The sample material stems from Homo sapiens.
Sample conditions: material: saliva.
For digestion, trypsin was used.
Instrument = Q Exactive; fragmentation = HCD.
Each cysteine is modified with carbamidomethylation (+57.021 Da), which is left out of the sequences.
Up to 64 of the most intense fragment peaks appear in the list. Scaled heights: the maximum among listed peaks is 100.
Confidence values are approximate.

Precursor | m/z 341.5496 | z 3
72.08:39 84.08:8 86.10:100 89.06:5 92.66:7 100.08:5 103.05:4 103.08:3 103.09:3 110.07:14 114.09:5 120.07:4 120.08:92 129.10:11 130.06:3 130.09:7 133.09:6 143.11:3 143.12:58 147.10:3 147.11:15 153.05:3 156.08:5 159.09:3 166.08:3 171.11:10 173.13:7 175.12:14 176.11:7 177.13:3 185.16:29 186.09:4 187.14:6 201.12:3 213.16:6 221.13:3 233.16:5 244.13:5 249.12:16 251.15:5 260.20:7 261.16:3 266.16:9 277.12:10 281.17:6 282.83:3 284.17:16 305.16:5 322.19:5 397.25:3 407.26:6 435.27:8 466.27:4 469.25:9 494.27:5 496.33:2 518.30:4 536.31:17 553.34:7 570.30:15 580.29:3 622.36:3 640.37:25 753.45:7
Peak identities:
y1 147.11
y2 284.17
y3 397.25
y4 496.33
y5 553.34
y6 640.37
b2 171.11
y1-18 129.10
y1-17 130.09
y2-18 266.16
y5-17 536.31
y6-18 622.36
a2 143.12
internal-LS-28 173.13
internal-LV-28 185.16
internal-LS 201.12
internal-LV 213.16
internal-SGV 244.13
internal-LH 251.15
immonium V 72.08
immonium K-17 84.08
immonium L/I 86.10
immonium H 110.07
Proposed sequence: GLVLSGVLHK
Est. probability: 99%
Could also be: none
Chemical formula: C47H83N13O12; Calculated monoisotopic mass: 1021.6284 Da; Mass error: -1.4 ppm; Matched intensity: 56%; Bonds covered: 7 of 9; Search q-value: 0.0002; From protein: Serpin B3 (SERPINB3, P29508); Species: Homo sapiens; Stretches of unproven order: G1-L2, V3-L4